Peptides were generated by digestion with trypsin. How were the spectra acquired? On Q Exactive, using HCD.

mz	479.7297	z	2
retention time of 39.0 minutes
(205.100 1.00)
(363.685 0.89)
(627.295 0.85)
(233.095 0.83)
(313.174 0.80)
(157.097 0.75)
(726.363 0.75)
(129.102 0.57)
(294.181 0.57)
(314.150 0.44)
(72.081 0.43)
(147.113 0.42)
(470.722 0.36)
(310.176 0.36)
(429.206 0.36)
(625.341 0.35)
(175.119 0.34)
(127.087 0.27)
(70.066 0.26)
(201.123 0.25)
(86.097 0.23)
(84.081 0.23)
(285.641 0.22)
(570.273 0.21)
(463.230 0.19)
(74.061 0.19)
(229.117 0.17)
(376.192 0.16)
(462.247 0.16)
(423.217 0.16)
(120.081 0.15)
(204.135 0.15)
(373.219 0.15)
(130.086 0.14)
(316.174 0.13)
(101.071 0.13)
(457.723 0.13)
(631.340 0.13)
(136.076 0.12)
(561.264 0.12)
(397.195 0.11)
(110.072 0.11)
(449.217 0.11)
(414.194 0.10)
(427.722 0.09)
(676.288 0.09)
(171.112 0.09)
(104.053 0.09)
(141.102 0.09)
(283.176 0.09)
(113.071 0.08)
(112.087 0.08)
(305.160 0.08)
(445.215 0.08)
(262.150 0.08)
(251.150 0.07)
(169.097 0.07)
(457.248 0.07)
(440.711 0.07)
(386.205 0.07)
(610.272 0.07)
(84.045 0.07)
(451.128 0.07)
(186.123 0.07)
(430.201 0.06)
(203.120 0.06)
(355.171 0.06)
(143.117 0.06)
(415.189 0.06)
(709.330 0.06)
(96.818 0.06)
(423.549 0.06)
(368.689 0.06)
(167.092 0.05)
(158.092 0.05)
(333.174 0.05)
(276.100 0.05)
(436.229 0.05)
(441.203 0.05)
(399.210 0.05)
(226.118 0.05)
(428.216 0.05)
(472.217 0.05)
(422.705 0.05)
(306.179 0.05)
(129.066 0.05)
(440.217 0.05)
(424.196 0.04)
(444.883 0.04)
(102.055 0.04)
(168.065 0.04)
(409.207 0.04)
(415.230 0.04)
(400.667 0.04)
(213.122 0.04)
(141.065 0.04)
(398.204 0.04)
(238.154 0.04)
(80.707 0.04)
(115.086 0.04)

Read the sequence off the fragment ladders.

Precursor (2+) at m/z 479.7297: neutral mass 957.445 Da.

Stepping through the y ions from the C-terminus, beginning from water plus a proton (19.018):
y1 175.119: +156.101 = R
y2 262.150: +87.031 = S
y3 376.192: +114.042 = N
y4 570.273: +194.081 = H(+57.02)
y5 627.295: +57.022 = G
y6 726.363: +99.068 = V
The whole peptide (MH+) lies 232.09 above the last y ion, matching a gap that fits M + T (order open)

Together the steps give <gap 232.09>VGH[Carbamidomethyl]NSR, with each open stretch written as its mass.

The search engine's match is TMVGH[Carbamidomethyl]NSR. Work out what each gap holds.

Gap 232.09 -> TM (232.088)
Total: 957.445 Da calculated, 957.445 Da from the precursor.

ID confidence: probable, 90%
Peak annotations: 72.081 immonium V; 74.061 a1; 104.053 immonium M; 110.072 immonium H; 112.087 immonium R-NH3; 129.102 int. VG-CO; 157.097 int. VG; 158.092 y1-NH3; 175.119 y1; 205.100 a2; 233.095 b2; 262.150 y2; 285.641 y4^2; 314.150 y5^2; 355.171 y6-NH3^2; 363.685 y6^2; 376.192 y3; 429.206 y7^2; 470.722 p-H2O^2; 570.273 y4; 610.272 y5-NH3; 627.295 y5; 709.330 y6-NH3; 726.363 y6